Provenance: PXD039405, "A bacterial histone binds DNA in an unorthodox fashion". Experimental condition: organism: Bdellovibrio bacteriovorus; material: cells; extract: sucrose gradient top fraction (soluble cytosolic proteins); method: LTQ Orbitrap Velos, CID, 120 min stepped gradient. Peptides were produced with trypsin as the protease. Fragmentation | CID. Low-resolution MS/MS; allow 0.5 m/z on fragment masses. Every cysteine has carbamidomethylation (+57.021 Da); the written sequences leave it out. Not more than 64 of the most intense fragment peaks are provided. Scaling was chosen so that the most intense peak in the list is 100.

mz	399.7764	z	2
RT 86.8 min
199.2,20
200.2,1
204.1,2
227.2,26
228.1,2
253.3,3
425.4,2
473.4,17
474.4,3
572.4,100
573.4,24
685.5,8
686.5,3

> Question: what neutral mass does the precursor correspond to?
797.538 Da, which is the difference m/z − 1.00728 multiplied by 2.

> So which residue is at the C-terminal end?
K, lysine.

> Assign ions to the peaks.
y6 572.4, b2 227.2, y6 iso1 573.4, a2 199.2, y5 473.4, y7 685.5, y5 iso1 474.4, y7 iso1 686.5, b4 425.4, y2 204.1

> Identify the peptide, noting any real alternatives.
1. ILVVGLGK, 0.99

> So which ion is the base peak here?
Peak at m/z 572.4, assigned y6: the last 6 residues (VVGLGK), charge 1+.

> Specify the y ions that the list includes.
y2, y5, y6 and y7.

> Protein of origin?
UDP-N-acetylmuramoylalanine--D-glutamate ligase (murD, Q6MIF8, Bdellovibrio bacteriovorus), residues 13 to 20.

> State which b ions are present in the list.
b2 and b4.